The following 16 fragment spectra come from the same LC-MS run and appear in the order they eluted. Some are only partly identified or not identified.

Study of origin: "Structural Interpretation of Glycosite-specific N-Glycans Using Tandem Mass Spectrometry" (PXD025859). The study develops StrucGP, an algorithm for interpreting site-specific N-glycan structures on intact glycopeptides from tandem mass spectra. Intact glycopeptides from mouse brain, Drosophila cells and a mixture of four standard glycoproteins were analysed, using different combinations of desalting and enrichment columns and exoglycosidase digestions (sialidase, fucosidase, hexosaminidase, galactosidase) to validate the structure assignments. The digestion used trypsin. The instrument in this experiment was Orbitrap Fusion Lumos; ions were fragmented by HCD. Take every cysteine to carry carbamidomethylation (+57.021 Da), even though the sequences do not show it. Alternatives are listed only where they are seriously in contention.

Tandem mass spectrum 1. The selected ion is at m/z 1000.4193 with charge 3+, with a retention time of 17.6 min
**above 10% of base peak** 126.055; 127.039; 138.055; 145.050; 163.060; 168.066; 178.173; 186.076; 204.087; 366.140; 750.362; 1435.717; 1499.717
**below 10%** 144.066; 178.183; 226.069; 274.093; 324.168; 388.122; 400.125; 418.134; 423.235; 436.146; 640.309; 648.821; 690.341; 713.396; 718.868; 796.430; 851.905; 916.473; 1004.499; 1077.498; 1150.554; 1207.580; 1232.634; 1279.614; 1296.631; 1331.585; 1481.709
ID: VSHVLNDTHM[+15.9949]K plus an N-glycan near 1703 Da; its composition is open
P(correct): 0.90
Could also be: none close
Peak labels:
138.055 → ox HexNAc fragment
144.066 → ox HexNAc fragment
168.066 → ox HexNAc-2H2O
186.076 → ox HexNAc-H2O
204.087 → ox HexNAc
324.168 → b3
366.140 → ox HexHexNAc
423.235 → b4
648.821 → Y0^2+
750.362 → Y1^2+
851.905 → Y2^2+
1150.554 → b10
1296.631 → Y0
1499.717 → Y1

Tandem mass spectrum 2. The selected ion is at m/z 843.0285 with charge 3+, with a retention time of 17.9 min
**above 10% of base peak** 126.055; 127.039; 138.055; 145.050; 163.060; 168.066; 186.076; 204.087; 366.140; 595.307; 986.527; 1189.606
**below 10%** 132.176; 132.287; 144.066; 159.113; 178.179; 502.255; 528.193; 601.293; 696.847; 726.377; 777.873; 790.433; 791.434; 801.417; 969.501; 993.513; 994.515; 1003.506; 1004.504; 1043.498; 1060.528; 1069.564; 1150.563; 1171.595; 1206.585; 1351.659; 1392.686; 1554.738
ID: unknown

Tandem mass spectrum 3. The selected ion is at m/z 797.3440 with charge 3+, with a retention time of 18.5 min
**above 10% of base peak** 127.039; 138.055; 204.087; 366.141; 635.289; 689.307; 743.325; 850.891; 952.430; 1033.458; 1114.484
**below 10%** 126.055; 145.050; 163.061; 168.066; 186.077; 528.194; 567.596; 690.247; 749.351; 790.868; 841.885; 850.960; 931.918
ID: unassigned

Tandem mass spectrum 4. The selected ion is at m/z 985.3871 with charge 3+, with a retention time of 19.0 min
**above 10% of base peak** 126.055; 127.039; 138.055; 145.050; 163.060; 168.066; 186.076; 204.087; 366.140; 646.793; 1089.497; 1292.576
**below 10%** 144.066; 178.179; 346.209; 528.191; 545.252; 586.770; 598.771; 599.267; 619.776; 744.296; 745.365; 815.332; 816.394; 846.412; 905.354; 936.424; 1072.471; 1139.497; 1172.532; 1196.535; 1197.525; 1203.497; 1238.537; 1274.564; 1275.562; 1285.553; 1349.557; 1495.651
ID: N[+1864.6342]ETHFDAGAK
P(correct): 0.90
Could also be: none close
Peak labels:
138.055 → ox HexNAc fragment
144.066 → ox HexNAc fragment
168.066 → ox HexNAc-2H2O
186.076 → ox HexNAc-H2O
204.087 → ox HexNAc
346.209 → y4
366.140 → ox HexHexNAc
528.191 → ox Hex2HexNAc
545.252 → Y0^2+
646.793 → Y1^2+
744.296 → b6
745.365 → y7
815.332 → b7
846.412 → y8
1089.497 → Y0
1292.576 → Y1
1495.651 → Y2

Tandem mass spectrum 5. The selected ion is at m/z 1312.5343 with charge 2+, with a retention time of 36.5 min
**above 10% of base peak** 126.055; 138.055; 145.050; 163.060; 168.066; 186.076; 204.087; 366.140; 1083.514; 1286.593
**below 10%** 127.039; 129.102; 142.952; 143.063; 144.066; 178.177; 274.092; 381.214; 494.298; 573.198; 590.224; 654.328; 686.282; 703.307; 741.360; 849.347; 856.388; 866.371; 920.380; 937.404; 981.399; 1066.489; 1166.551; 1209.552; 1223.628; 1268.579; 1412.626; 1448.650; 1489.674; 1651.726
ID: LNDSCIYAK with an N-glycan of about 1541 Da, composition not settled
P(correct): 0.90
Could also be: none close
Peak labels:
129.102 → y1-H2O
138.055 → ox HexNAc fragment
144.066 → ox HexNAc fragment
168.066 → ox HexNAc-2H2O
186.076 → ox HexNAc-H2O
204.087 → ox HexNAc
366.140 → ox HexHexNAc
381.214 → y3
494.298 → y4
573.198 → b5-NH3
590.224 → b5
654.328 → y5
686.282 → b6-NH3
703.307 → b6
741.360 → y6
849.347 → b7-NH3
856.388 → y7
866.371 → b7
920.380 → b8-NH3
937.404 → b8
1083.514 → Y0
1286.593 → Y1
1489.674 → Y2
1651.726 → Y3

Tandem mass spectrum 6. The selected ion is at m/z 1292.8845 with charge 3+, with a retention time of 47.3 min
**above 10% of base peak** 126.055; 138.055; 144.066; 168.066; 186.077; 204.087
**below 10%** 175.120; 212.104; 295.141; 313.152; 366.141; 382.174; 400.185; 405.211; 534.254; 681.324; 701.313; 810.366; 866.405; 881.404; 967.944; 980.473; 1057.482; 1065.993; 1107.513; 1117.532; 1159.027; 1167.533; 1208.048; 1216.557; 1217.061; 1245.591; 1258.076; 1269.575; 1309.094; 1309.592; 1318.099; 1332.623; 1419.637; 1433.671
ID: SDVPNTSPNSTSQHVAEFETER, glycosylated (about 1445 Da of glycan, composition uncertain)
P(correct): 0.90
Could also be: none close
Peak labels:
138.055 → ox HexNAc fragment
144.066 → ox HexNAc fragment
168.066 → ox HexNAc-2H2O
175.120 → y1
186.077 → ox HexNAc-H2O
204.087 → ox HexNAc
212.104 → PN internal
295.141 → PNT-H2O internal
313.152 → PNT internal
366.141 → ox HexHexNAc
400.185 → PNTS internal
405.211 → y3
534.254 → y4
681.324 → y5
701.313 → b7
810.366 → y6
866.405 → y15^2+
881.404 → y7
980.473 → y8
1057.482 → y19-NH3^2+
1065.993 → y19^2+
1117.532 → y9
1216.557 → Y0^2+
1217.061 → Y0^2+ 13C
1245.591 → y10
1318.099 → Y1^2+
1332.623 → y11
1419.637 → Y2^2+
1433.671 → y12

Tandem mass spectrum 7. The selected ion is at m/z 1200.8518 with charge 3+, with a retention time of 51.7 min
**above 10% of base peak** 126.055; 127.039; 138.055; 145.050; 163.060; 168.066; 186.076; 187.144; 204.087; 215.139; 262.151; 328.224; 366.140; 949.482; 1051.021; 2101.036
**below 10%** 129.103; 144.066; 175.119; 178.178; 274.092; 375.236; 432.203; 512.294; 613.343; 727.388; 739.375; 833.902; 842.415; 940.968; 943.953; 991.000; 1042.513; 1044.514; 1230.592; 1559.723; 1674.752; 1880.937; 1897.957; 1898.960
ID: TILVDNNTWNNTHISR plus an N-glycan near 1703 Da; its composition is open
P(correct): 0.90
Could also be: none close
Peak labels:
138.055 → ox HexNAc fragment
144.066 → ox HexNAc fragment
168.066 → ox HexNAc-2H2O
175.119 → y1
186.076 → ox HexNAc-H2O
187.144 → a2
204.087 → ox HexNAc
215.139 → b2
262.151 → y2
328.224 → b3
366.140 → ox HexHexNAc
375.236 → y3
512.294 → y4
613.343 → y5
727.388 → y6
833.902 → y14-NH3^2+
842.415 → y14^2+
949.482 → Y0^2+
1051.021 → Y1^2+
1897.957 → Y0
1898.960 → Y0 13C
2101.036 → Y1

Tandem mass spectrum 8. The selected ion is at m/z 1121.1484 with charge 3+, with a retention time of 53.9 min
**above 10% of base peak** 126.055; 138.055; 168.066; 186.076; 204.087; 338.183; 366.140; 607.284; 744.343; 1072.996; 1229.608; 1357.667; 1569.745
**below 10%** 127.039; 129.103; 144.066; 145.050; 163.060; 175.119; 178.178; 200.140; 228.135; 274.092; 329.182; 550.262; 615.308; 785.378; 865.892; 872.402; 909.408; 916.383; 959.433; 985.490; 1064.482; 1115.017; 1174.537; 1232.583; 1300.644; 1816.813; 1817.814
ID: NLTSCPDGAPFIQHGPDYR plus an N-glycan near 1216 Da; its composition is open
P(correct): 0.90
Could also be: none close
Peak labels:
138.055 → ox HexNAc fragment
144.066 → ox HexNAc fragment
168.066 → ox HexNAc-2H2O
175.119 → y1
186.076 → ox HexNAc-H2O
200.140 → a2
204.087 → ox HexNAc
228.135 → b2
329.182 → b3
338.183 → y2
366.140 → ox HexHexNAc
550.262 → y4
607.284 → y5
615.308 → y10^2+
744.343 → y6
785.378 → y14^2+
872.402 → y7
916.383 → b9
959.433 → y17^2+
985.490 → y8
1072.996 → Y0^2+
1174.537 → Y1^2+
1229.608 → y10
1300.644 → y11
1357.667 → y12
1569.745 → y14
1816.813 → y16
1817.814 → y16 13C

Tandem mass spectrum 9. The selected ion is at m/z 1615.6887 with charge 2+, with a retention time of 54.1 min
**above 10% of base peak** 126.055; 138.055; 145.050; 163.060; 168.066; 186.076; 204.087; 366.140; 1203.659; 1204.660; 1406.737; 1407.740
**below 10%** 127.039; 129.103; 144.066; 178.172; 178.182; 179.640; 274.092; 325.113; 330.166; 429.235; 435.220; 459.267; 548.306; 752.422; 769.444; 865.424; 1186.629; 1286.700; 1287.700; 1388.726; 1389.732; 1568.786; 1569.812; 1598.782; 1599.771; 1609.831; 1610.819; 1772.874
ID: SLEVLNLSSNK carrying about 2027 Da of N-glycan of unsettled composition
P(correct): 0.90
Could also be: none close
Peak labels:
129.103 → y1-H2O
138.055 → ox HexNAc fragment
144.066 → ox HexNAc fragment
168.066 → ox HexNAc-2H2O
186.076 → ox HexNAc-H2O
204.087 → ox HexNAc
330.166 → b3
366.140 → ox HexHexNAc
429.235 → b4
435.220 → y4
548.306 → y5
752.422 → b7-NH3
769.444 → b7
1203.659 → Y0
1204.660 → Y0 13C
1406.737 → Y1
1407.740 → Y1 13C
1609.831 → Y2

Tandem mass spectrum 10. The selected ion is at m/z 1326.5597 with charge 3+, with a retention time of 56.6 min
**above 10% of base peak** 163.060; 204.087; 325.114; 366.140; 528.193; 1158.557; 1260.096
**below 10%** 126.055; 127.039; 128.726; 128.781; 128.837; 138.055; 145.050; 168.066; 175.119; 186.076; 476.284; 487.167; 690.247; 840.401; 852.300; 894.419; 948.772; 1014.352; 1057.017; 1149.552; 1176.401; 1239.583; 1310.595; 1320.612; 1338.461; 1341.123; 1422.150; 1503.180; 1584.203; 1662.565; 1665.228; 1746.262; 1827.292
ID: no confident match

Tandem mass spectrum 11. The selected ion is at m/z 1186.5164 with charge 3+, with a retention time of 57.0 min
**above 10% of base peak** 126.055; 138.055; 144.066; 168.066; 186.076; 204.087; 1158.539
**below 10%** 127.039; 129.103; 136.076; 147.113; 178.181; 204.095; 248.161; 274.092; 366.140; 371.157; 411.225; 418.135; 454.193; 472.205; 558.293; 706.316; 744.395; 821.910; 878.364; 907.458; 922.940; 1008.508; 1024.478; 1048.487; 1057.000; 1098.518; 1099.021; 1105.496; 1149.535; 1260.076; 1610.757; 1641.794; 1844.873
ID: TPASDPHGDNLTYSVFYTK with an N-glycan of about 1445 Da, composition not settled
P(correct): 0.90
Could also be: none close
Peak labels:
129.103 → y1-H2O
136.076 → immonium Y
138.055 → ox HexNAc fragment
144.066 → ox HexNAc fragment
147.113 → y1
168.066 → ox HexNAc-2H2O
186.076 → ox HexNAc-H2O
204.087 → ox HexNAc
248.161 → y2
366.140 → ox HexHexNAc
371.157 → PASD internal
411.225 → y3
454.193 → b5-H2O
472.205 → b5
558.293 → y4
706.316 → b7
744.395 → y6
878.364 → b9
907.458 → y7
1008.508 → y8
1057.000 → Y0^2+
1105.496 → b11
1158.539 → Y1^2+
1260.076 → Y2^2+
1641.794 → y14

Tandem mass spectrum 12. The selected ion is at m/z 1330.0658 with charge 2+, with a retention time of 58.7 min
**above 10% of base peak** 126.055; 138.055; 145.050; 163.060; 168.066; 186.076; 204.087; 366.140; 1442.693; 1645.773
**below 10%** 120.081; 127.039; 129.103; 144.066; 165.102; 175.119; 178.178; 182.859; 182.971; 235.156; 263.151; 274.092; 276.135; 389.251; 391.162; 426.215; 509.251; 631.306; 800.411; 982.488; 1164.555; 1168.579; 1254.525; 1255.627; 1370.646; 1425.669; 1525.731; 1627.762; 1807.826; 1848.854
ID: FQDSSVFNETLR plus an N-glycan near 1216 Da; its composition is open
P(correct): 0.90
Could also be: none close
Peak labels:
120.081 → immonium F
138.055 → ox HexNAc fragment
144.066 → ox HexNAc fragment
168.066 → ox HexNAc-2H2O
175.119 → y1
186.076 → ox HexNAc-H2O
204.087 → ox HexNAc
276.135 → b2
366.140 → ox HexHexNAc
389.251 → y3
391.162 → b3
1442.693 → Y0
1645.773 → Y1
1848.854 → Y2

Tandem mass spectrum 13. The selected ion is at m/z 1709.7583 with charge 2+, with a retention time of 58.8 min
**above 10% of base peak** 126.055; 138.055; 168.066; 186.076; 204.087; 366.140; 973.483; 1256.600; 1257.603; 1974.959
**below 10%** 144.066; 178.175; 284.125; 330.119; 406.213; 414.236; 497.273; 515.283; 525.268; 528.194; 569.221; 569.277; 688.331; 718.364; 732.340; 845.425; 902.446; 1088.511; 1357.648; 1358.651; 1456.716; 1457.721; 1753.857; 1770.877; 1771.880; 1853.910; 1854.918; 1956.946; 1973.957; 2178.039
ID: ISNVTPADAGIYYCVK, glycosylated (about 1648 Da of glycan, composition uncertain)
P(correct): 0.90
Could also be: none close
Peak labels:
138.055 → ox HexNAc fragment
144.066 → ox HexNAc fragment
168.066 → ox HexNAc-2H2O
186.076 → ox HexNAc-H2O
204.087 → ox HexNAc
284.125 → PAD internal
366.140 → ox HexHexNAc
406.213 → y3
414.236 → b4
497.273 → b5-H2O
515.283 → b5
525.268 → PADAGI internal
528.194 → ox Hex2HexNAc
569.277 → y4
732.340 → y5
845.425 → y6
902.446 → y7
973.483 → y8
1088.511 → y9
1256.600 → y11
1257.603 → y11 13C
1357.648 → y12
1358.651 → y12 13C
1456.716 → y13
1457.721 → y13 13C
1770.877 → Y0
1771.880 → Y0 13C
1973.957 → Y1
1974.959 → Y1 13C

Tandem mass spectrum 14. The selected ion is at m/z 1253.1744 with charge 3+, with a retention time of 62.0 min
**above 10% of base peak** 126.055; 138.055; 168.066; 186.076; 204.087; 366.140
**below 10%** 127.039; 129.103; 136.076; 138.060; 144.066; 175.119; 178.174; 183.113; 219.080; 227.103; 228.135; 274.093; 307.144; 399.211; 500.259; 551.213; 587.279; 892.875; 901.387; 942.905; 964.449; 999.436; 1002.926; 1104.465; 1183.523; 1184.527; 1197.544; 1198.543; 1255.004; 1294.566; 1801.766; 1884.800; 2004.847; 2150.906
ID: SMVDFMNTDNFTSHR plus an N-glycan near 1956 Da; its composition is open
P(correct): 0.90
Could also be: none close
Peak labels:
138.055 → ox HexNAc fragment
144.066 → ox HexNAc fragment
168.066 → ox HexNAc-2H2O
175.119 → y1
186.076 → ox HexNAc-H2O
204.087 → ox HexNAc
219.080 → b2
366.140 → ox HexHexNAc
399.211 → y3
500.259 → y4
901.387 → Y0^2+
1002.926 → Y1^2+
1104.465 → Y2^2+
1801.766 → Y0
2004.847 → Y1
2150.906 → Y1+Fuc

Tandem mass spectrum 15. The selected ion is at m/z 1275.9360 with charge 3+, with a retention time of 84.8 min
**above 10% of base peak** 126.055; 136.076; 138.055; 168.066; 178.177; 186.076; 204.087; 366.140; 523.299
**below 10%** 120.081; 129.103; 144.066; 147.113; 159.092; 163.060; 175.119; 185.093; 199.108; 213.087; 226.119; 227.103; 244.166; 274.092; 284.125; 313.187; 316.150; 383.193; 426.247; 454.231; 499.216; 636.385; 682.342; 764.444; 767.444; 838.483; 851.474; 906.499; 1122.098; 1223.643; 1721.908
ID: IGPGEPLELLCNVSGALPPPGR carrying about 1582 Da of N-glycan of unsettled composition, taking the precursor as the M+1 isotope peak
P(correct): 0.90
Could also be: none close
Peak labels:
138.055 → ox HexNAc fragment
144.066 → ox HexNAc fragment
168.066 → ox HexNAc-2H2O
175.119 → y1
186.076 → ox HexNAc-H2O
199.108 → EP-CO internal
204.087 → ox HexNAc
227.103 → EP internal
284.125 → PGE internal
366.140 → ox HexHexNAc
426.247 → y4
454.231 → b5
523.299 → y5
636.385 → y6
764.444 → y8
851.474 → y9
906.499 → b9
1122.098 → Y0^2+
1223.643 → Y1^2+

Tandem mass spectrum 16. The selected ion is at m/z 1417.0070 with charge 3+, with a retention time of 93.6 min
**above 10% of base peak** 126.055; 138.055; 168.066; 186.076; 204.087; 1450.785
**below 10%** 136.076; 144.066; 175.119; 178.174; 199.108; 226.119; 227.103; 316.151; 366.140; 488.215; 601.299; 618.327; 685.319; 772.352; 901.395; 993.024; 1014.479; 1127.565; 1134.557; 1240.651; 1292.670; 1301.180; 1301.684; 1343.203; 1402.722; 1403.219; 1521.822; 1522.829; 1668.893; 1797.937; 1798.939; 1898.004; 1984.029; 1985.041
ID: ATAFNLSVEFAPIILLESHCAAAR plus an N-glycan near 1648 Da; its composition is open
P(correct): 0.90
Could also be: none close
Peak labels:
138.055 → ox HexNAc fragment
144.066 → ox HexNAc fragment
168.066 → ox HexNAc-2H2O
175.119 → y1
186.076 → ox HexNAc-H2O
204.087 → ox HexNAc
226.119 → b3-H2O
316.151 → SVE internal
366.140 → ox HexHexNAc
488.215 → b5-NH3
601.299 → b6-NH3
618.327 → b6
685.319 → y6
772.352 → y7
901.395 → y8
1014.479 → y9
1127.565 → y10
1134.557 → b11-NH3
1240.651 → y11
1301.180 → Y0^2+
1301.684 → Y0^2+ 13C
1402.722 → Y1^2+
1403.219 → Y1^2+ 13C
1450.785 → y13
1521.822 → y14
1522.829 → y14 13C
1668.893 → y15
1797.937 → y16
1798.939 → y16 13C
1984.029 → y18
1985.041 → y18 13C